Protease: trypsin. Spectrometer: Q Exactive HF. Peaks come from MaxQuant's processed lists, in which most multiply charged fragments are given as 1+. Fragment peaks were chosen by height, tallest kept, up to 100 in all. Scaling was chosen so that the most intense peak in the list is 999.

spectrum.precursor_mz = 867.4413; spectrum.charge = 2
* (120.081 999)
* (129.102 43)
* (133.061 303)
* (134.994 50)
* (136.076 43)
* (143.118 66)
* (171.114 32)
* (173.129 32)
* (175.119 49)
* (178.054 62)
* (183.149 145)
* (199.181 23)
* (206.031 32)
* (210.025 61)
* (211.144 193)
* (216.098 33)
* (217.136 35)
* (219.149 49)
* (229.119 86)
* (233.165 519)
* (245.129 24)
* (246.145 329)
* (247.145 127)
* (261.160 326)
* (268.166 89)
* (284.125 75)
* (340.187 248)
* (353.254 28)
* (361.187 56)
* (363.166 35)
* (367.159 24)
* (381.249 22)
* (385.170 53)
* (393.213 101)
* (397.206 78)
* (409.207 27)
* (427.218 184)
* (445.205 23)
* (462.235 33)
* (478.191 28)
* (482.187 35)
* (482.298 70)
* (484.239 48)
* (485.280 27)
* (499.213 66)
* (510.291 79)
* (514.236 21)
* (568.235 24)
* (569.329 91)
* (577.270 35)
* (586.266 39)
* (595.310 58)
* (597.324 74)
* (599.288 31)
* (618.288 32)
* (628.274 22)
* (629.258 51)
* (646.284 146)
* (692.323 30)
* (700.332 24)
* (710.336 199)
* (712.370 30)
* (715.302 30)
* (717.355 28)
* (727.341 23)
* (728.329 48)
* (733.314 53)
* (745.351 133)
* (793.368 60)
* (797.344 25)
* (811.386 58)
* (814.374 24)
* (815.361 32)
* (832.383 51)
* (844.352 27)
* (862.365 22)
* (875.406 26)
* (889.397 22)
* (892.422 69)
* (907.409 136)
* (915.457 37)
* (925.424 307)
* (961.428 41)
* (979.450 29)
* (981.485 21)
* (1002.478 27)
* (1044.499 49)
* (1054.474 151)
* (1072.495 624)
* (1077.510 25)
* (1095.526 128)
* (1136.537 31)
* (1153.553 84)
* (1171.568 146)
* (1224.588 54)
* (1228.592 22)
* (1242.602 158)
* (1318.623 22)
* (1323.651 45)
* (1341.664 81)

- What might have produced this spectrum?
  GIPLESPADTNFVFIN, 0.99

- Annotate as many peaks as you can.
  120.081 F immonium | 133.061 y1 | 143.118 a2 | 171.114 b2 | 229.119 y2-NH3 | 246.145 y2 | 268.166 b3 | 284.125 int PAD | 340.187 int PLE | 353.254 a4 | 361.187 int NFV | 363.166 int TNF | 381.249 b4 | 385.170 int ESPA | 393.213 y3 | 427.218 int PLES | 462.235 int TNFV | 478.191 int DTNF | 482.298 a5 | 499.213 int PADTN | 510.291 b5 | 569.329 a6 | 595.310 int PLESPA | 597.324 b6 | 646.284 int PADTNF | 981.485 b10 | 1077.510 b11-H2O | 1095.526 b11 | 1224.588 y11 | 1242.602 b12 | 1323.651 b13-H2O | 1341.664 b13

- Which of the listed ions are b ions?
  b2, b3, b4, b5, b6, b10, b11, b12 and b13.

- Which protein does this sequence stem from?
  Low specificity L-threonine aldolase (GLY1, P37303, Saccharomyces cerevisiae), residues 284 to 299.

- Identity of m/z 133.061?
  Ion: y1. m/z: 133.061. Corresponds to the last residue (N), charge 1+.